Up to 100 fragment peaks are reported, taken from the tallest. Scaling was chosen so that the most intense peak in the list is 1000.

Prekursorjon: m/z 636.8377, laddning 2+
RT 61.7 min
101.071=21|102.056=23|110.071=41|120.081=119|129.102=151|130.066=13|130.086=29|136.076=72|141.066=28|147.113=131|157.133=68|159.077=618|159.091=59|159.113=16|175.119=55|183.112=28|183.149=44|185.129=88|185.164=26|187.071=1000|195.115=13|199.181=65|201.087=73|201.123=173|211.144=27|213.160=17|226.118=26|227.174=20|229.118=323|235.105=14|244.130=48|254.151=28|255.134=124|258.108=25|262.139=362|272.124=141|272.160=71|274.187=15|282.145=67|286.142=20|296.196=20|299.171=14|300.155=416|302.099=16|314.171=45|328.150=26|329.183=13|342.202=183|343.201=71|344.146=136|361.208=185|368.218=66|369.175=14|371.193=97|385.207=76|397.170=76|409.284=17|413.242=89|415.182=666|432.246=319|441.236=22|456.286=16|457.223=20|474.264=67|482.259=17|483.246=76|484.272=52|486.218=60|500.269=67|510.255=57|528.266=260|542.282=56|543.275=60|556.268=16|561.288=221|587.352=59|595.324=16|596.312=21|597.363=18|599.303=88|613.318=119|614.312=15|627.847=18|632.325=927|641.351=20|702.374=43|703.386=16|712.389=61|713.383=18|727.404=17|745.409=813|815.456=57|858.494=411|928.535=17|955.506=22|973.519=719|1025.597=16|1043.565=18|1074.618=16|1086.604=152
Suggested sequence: DALDLIAEAVDK
Est. probability: 99%
Mods: none
Chemical formula: C55H93N13O21
Matched intensity: 82%
Backbone bonds with an ion: 10 of 11
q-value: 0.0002
Source protein: Enolase (eno, Q0RCG8)
Organism: Frankia alni
Neutral mass: 1271.661 Da
Residues the ladder does not order: D1-A2
Peak labels: 147.113 is y1+; 262.139 is y2+; 361.208 is y3+; 432.246 is y4+; 561.288 is y5+; 632.325 is y6+; 745.409 is y7+; 858.494 is y8+; 973.519 is y9+; 1086.604 is y10+; 187.071 is b2+; 300.155 is b3+; 415.182 is b4+; 528.266 is b5+; 641.351 is b6+; 712.389 is b7+; 129.102 is y1-H2O+; 130.086 is y1-NH3+; 244.130 is y2-H2O+; 343.201 is y3-H2O+; 543.275 is y5-H2O+; 614.312 is y6-H2O+; 727.404 is y7-H2O+; 955.506 is y9-H2O+; 282.145 is b3-H2O+; 397.170 is b4-H2O+; 510.255 is b5-H2O+; 159.077 is a2+; 272.160 is a3+; 500.269 is a5+; 157.133 is int AL-CO; 185.129 is int AL; 199.181 is int LI-CO; 201.087 is int AE; 201.123 is int LD-CO; 227.174 is int LI; 229.118 is int LD; 272.124 is int AEA; 286.142 is int AVD; 314.171 is int IAE; 342.202 is int LDL; 371.193 is int AEAV; 385.207 is int IAEA; 413.242 is int ALDL; 102.056 is immonium E

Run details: Species: Frankia alni. The sample: strain: ACN14a. Digestion of the proteins employed trypsin. Spectrometer: Q Exactive HF.